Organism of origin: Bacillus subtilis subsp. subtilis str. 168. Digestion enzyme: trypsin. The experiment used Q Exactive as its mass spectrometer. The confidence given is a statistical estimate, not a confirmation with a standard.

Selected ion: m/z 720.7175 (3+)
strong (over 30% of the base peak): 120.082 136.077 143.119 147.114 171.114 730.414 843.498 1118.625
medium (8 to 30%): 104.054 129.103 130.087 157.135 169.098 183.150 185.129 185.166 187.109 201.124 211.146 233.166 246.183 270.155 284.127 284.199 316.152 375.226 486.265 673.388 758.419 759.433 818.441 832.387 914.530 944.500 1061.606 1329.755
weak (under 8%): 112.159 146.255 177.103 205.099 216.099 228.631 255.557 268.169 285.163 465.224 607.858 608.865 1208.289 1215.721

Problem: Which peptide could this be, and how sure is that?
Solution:
  AVISDMSQPLGFAIGNALEVK [99%]

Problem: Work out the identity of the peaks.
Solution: immonium M (104.054), immonium F (120.082), y1-H2O+ (129.103), y1-NH3+ (130.087), a2+ (143.119), y1+ (147.114), int AI-CO (157.135), b2+ (171.114), int GF-CO (177.103), int PL-CO (183.150), int AI (185.129), int IS (201.124), int GF (205.099), int PL (211.146), int SQ (216.099), y2+ (246.183), int PLG (268.169), b3+ (284.199), int ISD (316.152), y3+ (375.226), y6+ (673.388), y7+ (730.414), b8+ (832.387), y8+ (843.498), y9+ (914.530), y10+ (1061.606), y11+ (1118.625)

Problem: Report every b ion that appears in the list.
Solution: b2, b3 and b8.